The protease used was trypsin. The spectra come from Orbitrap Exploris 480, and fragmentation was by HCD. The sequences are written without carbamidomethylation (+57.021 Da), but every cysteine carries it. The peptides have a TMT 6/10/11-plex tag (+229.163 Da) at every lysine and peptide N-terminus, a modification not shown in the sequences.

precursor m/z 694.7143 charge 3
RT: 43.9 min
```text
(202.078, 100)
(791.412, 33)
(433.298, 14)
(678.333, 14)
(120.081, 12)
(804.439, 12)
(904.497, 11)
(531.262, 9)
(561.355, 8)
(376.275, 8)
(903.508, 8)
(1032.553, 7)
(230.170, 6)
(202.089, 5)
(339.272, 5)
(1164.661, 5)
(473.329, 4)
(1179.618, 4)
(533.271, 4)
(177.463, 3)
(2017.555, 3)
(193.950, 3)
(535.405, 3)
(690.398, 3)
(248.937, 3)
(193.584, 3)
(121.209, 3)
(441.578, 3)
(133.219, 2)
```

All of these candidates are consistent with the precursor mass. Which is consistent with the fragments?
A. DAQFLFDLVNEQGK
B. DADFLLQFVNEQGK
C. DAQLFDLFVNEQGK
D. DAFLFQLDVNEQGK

DADFLLQFVNEQGK, option B.

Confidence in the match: firm, 99%
Fragment matches:
- 120.081: Imm-F
- 230.170: tag ion
- 376.275: y1
- 433.298: y2
- 531.262: b3
- 561.355: y3
- 678.333: b4
- 690.398: y4
- 791.412: b5
- 804.439: y5
- 903.508: y6
- 904.497: b6
- 1032.553: b7
- 1179.618: b8